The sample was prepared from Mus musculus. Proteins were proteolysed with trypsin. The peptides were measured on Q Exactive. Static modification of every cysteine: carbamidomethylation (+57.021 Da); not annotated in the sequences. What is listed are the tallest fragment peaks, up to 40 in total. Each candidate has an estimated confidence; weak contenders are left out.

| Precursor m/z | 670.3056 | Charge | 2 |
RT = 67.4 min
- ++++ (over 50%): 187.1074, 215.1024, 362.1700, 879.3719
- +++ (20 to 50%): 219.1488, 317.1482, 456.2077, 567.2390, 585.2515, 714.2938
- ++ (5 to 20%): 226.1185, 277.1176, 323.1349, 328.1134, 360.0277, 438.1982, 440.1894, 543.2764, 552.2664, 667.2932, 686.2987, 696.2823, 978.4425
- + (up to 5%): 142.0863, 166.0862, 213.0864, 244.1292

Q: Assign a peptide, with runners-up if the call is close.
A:
1. DVFVPDDKEEF [99%]

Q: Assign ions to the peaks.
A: y1 = 166.0862; y4 = 552.2664; y5 = 667.2932; y7 = 879.3719; y7++ = 440.1894; y8 = 978.4425; b2 = 215.1024; b3 = 362.1700; y2-H2O = 277.1176; a2 = 187.1074; internal-PD = 213.0864; internal-DK = 244.1292; internal-PDD = 328.1134; internal-PDDK = 456.2077; internal-PDDKE = 585.2515; internal-PDDKEE = 714.2938

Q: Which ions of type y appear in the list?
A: y1, y4, y5, y7 and y8.